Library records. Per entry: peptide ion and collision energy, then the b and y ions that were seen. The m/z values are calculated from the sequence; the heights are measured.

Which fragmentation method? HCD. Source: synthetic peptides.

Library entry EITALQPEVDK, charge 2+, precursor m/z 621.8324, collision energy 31
147.1128 / 1000 "y1"
243.1339 / 1899 "b2"
262.1397 / 1000 "y2"
344.1816 / 800 "b3"
361.2082 / 900 "y3"
414.7267 / 300 "y7^2"
415.2187 / 1100 "b4"
490.2508 / 400 "y4"
500.7691 / 300 "y9^2"
528.3028 / 300 "b5"
587.3035 / 10000 "y5"
656.3614 / 100 "b6"
715.3621 / 1899 "y6"
828.4462 / 3899 "y7"
899.4833 / 2300 "y8"
1000.5309 / 5400 "y9"
1113.6150 / 100 "y10"

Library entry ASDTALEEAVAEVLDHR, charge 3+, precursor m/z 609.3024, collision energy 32
159.0764 / 3000 "b2"
175.1190 / 1000 "y1"
274.1034 / 1000 "b3"
312.1779 / 6401 "y2"
320.1823 / 300 "y5^2"
375.1510 / 1700 "b4"
384.7036 / 200 "y6^2"
420.2221 / 700 "y7^2"
427.2048 / 1899 "y3"
446.1881 / 800 "b5"
469.7563 / 600 "y8^2"
505.2749 / 700 "y9^2"
540.2889 / 2700 "y4"
559.2722 / 200 "b6"
569.7962 / 1300 "y10^2"
634.3175 / 2300 "y11^2"
639.3573 / 2800 "y5"
690.8595 / 4399 "y12^2"
726.3781 / 3000 "y13^2"
768.3999 / 3899 "y6"
776.9019 / 1801 "y14^2"
817.3574 / 500 "b8"
826.3941 / 300 "b16^2"
834.4154 / 2100 "y15^2"
839.4370 / 10000 "y7"
877.9314 / 800 "y16^2"
888.3945 / 300 "b9"
938.5054 / 3999 "y8"
1009.5425 / 2800 "y9"
1138.5851 / 2200 "y10"
1267.6277 / 1200 "y11"
1380.7118 / 200 "y12"

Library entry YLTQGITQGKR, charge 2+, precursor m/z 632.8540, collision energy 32
175.1190 / 4800 "y1"
277.1547 / 4299 "b2"
360.2354 / 800 "y3"
378.2024 / 900 "b3"
380.2272 / 300 "y7^2"
444.2565 / 1100 "y8^2"
488.2939 / 800 "y4"
494.7803 / 5000 "y9^2"
551.3224 / 1400 "y10^2"
563.2824 / 300 "b5"
589.3416 / 4399 "y5"
702.4257 / 1400 "y6"
759.4471 / 10000 "y7"
887.5057 / 4399 "y8"
988.5534 / 8799 "y9"
1101.6375 / 500 "y10"

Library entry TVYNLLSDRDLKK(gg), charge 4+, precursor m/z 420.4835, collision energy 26
201.1234 / 2800 "b2"
251.6710 / 600 "y3^2"
261.1557 / 1300 "y1"
364.1867 / 400 "b3"
387.2350 / 400 "y5^2"
389.2507 / 500 "y2"
401.2348 / 100 "y9^3"
444.7485 / 300 "y6^2"
478.2296 / 1400 "b4"
488.2645 / 10000 "y7^2"
493.6036 / 1000 "y11^3"
502.3347 / 500 "y3"
544.8066 / 5898 "y8^2"
591.3137 / 1200 "b5"
601.3486 / 6802 "y9^2"
658.3701 / 5098 "y10^2"
739.9017 / 600 "y11^2"
975.5218 / 200 "y7"
1088.6058 / 100 "y8"

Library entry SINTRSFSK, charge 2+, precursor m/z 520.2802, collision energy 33
147.1128 / 1600 "y1"
201.1234 / 1600 "b2"
234.1448 / 1500 "y2"
315.1663 / 200 "b3"
363.2007 / 100 "y6^2"
381.2133 / 200 "y3"
420.2221 / 1700 "y7^2"
468.2453 / 500 "y4"
476.7642 / 1300 "y8^2"
572.3151 / 400 "b5"
624.3464 / 500 "y5"
659.3471 / 500 "b6"
725.3940 / 1801 "y6"
806.4155 / 1700 "b7"
839.4370 / 10000 "y7"
893.4476 / 1700 "b8"
952.5211 / 200 "y8"

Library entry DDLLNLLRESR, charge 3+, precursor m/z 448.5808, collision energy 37
175.1190 / 1500 "y1"
231.0612 / 2100 "b2"
262.1510 / 4800 "y2"
274.1510 / 200 "y4^2"
330.6930 / 600 "y5^2"
344.1452 / 300 "b3"
387.2350 / 1200 "y6^2"
391.1936 / 900 "y3"
444.2565 / 5801 "y7^2"
500.7986 / 10000 "y8^2"
547.2947 / 200 "y4"
557.3406 / 4800 "y9^2"
614.8541 / 500 "y10^2"
660.3787 / 200 "y5"
887.5057 / 200 "y7"

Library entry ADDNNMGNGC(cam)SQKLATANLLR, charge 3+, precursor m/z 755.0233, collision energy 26
175.1190 / 400 "y1"
187.0713 / 600 "b2"
288.2030 / 100 "y2"
302.0983 / 500 "b3"
416.1412 / 400 "b4"
500.3191 / 500 "y9^2"
515.3300 / 400 "y4"
530.1841 / 800 "b5"
586.3671 / 600 "y5"
607.8644 / 500 "y11^2"
661.2246 / 700 "b6"
687.4148 / 1899 "y6"
687.8798 / 400 "y12^2"
716.3904 / 1899 "y13^2"
758.4519 / 2200 "y7"
773.4119 / 1300 "y14^2"
801.9227 / 10000 "y15^2"
867.4429 / 4299 "y16^2"
871.5359 / 1000 "y8"
924.4644 / 1899 "y17^2"
981.4858 / 900 "y18^2"
999.6309 / 100 "y9"
1038.9993 / 700 "y19^2"

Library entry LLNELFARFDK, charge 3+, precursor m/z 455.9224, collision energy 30
147.1128 / 1400 "y1"
227.1754 / 2000 "b2"
262.1397 / 500 "y2"
341.2183 / 100 "b3"
392.2110 / 900 "y6^2"
409.2082 / 500 "y3"
448.7531 / 2200 "y7^2"
470.2609 / 400 "b4"
513.2744 / 2000 "y8^2"
565.3093 / 800 "y4"
570.2958 / 10000 "y9^2"
626.8379 / 5400 "y10^2"
636.3464 / 3201 "y5"
783.4148 / 8701 "y6"
896.4988 / 5498 "y7"
1025.5415 / 1600 "y8"
1139.5844 / 400 "y9"

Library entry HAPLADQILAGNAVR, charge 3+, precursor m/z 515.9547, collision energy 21
175.1190 / 200 "y1"
209.1033 / 200 "b2"
274.1874 / 200 "y2"
294.1666 / 200 "y6^2"
303.1557 / 600 "b6^2"
345.2245 / 200 "y3"
350.7086 / 1600 "y7^2"
367.1850 / 1801 "b7^2"
407.2507 / 300 "y8^2"
419.2401 / 300 "b4"
423.7271 / 4600 "b8^2"
459.2674 / 600 "y4"
480.2691 / 3701 "b9^2"
490.2773 / 800 "b5"
515.7877 / 2500 "b10^2"
516.2889 / 10000 "y5"
544.2984 / 100 "b11^2"
587.3260 / 6299 "y6"
605.3042 / 500 "b6"
636.8384 / 400 "b13^2"
700.4100 / 5000 "y7"
733.3628 / 5200 "b7"
813.4941 / 600 "y8"
846.4468 / 3799 "b8"
959.5309 / 300 "b9"

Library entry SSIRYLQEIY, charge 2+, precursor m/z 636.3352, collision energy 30
175.0713 / 300 "b2"
182.0812 / 3101 "y1"
295.1652 / 1200 "y2"
360.7056 / 200 "b6^2"
424.2078 / 100 "y3"
424.7349 / 1700 "b7^2"
444.2565 / 500 "b4"
489.2562 / 2200 "b8^2"
607.3198 / 300 "b5"
720.4039 / 1899 "b6"
848.4625 / 2700 "b7"
977.5051 / 10000 "b8"
984.5149 / 200 "y7"
1090.5891 / 1600 "b9"

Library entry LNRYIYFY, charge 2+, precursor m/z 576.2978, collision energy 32
182.0812 / 5698 "y1"
274.1530 / 200 "b4^2"
329.1496 / 3301 "y2"
384.2354 / 1000 "b3"
547.2987 / 1500 "b4"
660.3828 / 4199 "b5"
823.4461 / 10000 "b6"
924.4614 / 300 "y6"
970.5145 / 3799 "b7"
1038.5044 / 600 "y7"

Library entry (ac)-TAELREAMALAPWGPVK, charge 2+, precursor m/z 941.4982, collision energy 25
147.1128 / 1801 "y1"
343.2340 / 2700 "y3"
400.2554 / 3899 "y4"
586.3348 / 600 "y5"
600.3081 / 800 "b11^2"
683.3875 / 10000 "y6"
742.3730 / 600 "b6"
754.4246 / 3999 "y7"
769.9292 / 4399 "y14^2"
867.5087 / 600 "y8"
938.5458 / 1100 "y9"
944.4506 / 1100 "b8"
1015.4877 / 1000 "b9"
1128.5718 / 3501 "b10"
1140.6234 / 600 "y11"
1199.6089 / 9902 "b11"
1482.7410 / 1899 "b13"
1539.7625 / 1200 "b14"